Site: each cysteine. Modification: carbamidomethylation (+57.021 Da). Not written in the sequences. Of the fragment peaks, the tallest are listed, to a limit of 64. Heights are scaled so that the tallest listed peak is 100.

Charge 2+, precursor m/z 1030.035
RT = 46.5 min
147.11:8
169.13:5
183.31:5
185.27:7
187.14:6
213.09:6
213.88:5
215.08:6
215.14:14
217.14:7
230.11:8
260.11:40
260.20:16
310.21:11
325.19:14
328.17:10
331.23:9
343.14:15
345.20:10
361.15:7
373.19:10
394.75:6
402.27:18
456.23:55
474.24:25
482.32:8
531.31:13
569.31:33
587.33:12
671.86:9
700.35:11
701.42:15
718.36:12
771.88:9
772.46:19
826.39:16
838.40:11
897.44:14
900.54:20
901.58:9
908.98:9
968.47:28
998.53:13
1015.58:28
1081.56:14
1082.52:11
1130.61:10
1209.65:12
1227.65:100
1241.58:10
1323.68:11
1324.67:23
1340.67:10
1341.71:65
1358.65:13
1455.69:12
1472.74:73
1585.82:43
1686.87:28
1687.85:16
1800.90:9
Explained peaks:
y(1): 147.11
y(2): 260.20
y(3): 331.23
y(4): 402.27
y(5): 531.31
y(7): 701.42
y(8): 772.46
y(9): 900.54
y(10): 1015.58
y(11): 1130.61
y(12): 1227.65
y(13): 1341.71
y(14): 1472.74
y(15): 1585.82
y(16): 1686.87
b(3): 260.11
b(4): 373.19
b(5): 474.24
b(6): 587.33
b(7): 718.36
b(13): 1358.65
y(12)-H2O: 1209.65
y(13)-H2O: 1323.68
y(13)-NH3: 1324.67
y(14)-NH3: 1455.69
b(5)-H2O: 456.23
b(6)-H2O: 569.31
b(7)-H2O: 700.35
int(LT-CO): 187.14
int(PD): 213.09
int(LT): 215.14
int(MNP): 343.14
Peptide: GAMLTIMNPDDKAGLEAALK
Conf.: confident
PTMs: none
Molecular formula: C88H151N23O29S2
Calculated monoisotopic mass: 2058.0489 Da
Share of listed intensity explained: 72%
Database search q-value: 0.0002
Protein match: Electron transfer flavoprotein small subunit (ANACAC_00252, B0M9N0)
Observed mass: 2058.055 Da
Residues the ladder does not order: G1-M3, G14-L15

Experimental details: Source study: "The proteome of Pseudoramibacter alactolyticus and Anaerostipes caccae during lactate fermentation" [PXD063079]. The study covers Anaerostipes caccae and Pseudoramibacter alactolyticus. Conditions of this sample: material: cells; time: mid-exponential phase. The digest was prepared with trypsin. Acquired on Q Exactive with HCD.